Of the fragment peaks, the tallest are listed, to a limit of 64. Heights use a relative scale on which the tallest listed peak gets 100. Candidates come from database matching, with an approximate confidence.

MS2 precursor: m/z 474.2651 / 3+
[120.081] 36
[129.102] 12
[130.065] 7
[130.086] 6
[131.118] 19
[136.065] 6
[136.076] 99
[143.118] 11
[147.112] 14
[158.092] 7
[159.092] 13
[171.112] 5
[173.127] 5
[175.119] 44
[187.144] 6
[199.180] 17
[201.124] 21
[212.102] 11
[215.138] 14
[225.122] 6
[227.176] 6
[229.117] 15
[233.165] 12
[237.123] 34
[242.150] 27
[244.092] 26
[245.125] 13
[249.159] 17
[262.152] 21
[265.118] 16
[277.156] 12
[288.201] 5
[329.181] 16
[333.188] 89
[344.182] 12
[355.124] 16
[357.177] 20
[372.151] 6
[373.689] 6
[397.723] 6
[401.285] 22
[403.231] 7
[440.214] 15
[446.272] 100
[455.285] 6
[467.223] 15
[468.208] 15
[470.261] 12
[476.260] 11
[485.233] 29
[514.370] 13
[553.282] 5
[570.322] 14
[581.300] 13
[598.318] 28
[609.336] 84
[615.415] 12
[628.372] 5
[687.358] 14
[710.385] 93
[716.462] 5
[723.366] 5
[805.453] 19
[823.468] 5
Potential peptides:
#1 LQGADILTYLASR	99%
PTMs: none
Calculated monoisotopic mass: 1419.7722 Da
Mass error: +0.9 ppm
Backbone bonds with an ion: 9 of 12
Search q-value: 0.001
Measured neutral mass: 1419.773 Da
Ion assignments: 136.076 -> imm. Y | 158.092 -> y1-NH3 | 175.119 -> y1 | 187.144 -> int LT-CO | 199.180 -> int IL-CO | 201.124 -> int DI-CO | 215.138 -> int LT | 225.122 -> b2-NH3 | 227.176 -> int IL | 229.117 -> int DI | 237.123 -> int TY-CO | 242.150 -> b2 | 244.092 -> int GAD | 245.125 -> y2-NH3 | 249.159 -> int YL-CO | 262.152 -> y2 | 265.118 -> int TY | 277.156 -> int YL | 333.188 -> y3 | 357.177 -> int GADI | 372.151 -> int QGAD | 403.231 -> y7-H2O²⁺ | 446.272 -> y4 | 467.223 -> b5-H2O | 468.208 -> b5-NH3 | 485.233 -> b5 | 570.322 -> a6 | 598.318 -> b6 | 609.336 -> y5 | 710.385 -> y6 | 805.453 -> y7-H2O | 823.468 -> y7

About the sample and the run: This sample is of Psylliodes chrysocephalus origin. Conditions of this sample: material: whole body, adult females (pool of 4). Digestion enzyme: trypsin. Which instrument and fragmentation? Q Exactive and HCD.